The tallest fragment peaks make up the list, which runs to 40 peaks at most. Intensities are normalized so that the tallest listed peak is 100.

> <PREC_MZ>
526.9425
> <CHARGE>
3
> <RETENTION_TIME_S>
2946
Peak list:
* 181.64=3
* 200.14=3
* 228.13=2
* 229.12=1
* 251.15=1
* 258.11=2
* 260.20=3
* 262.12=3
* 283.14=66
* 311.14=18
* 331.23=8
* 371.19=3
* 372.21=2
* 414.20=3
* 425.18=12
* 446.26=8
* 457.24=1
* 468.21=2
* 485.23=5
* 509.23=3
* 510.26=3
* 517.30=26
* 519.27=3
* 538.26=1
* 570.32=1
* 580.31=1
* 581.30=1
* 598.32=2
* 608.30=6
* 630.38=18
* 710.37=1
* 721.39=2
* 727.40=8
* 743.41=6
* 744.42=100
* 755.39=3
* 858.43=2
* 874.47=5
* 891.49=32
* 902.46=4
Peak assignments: 260.20 y(2) +LK, 331.23 y(3) +A, 743.41 y(6) +PEW, 372.21 y(6)^2, 858.43 y(7) +D, 251.15 b(2) +HI, 509.23 b(4) +EE, 608.30 b(5) +V, 721.39 b(6) +L, 580.31 a(5)
Suggested sequence: HIEEVLDPEWALK
ID confidence: 0.90
Close rivals: none
Modified residues: none; Protein match: Glutathione hydrolase proenzyme (ECM38, Q05902); Position in protein: 423-435

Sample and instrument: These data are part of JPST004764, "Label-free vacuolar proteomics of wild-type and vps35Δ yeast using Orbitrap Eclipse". The sample material stems from Saccharomyces cerevisiae. Sample conditions: strain: BY4741; material: isolated vacuoles; genotype: wild type; time: stationary phase. The digesting enzyme was trypsin. The instrument was Orbitrap Eclipse, and the fragmentation method was HCD.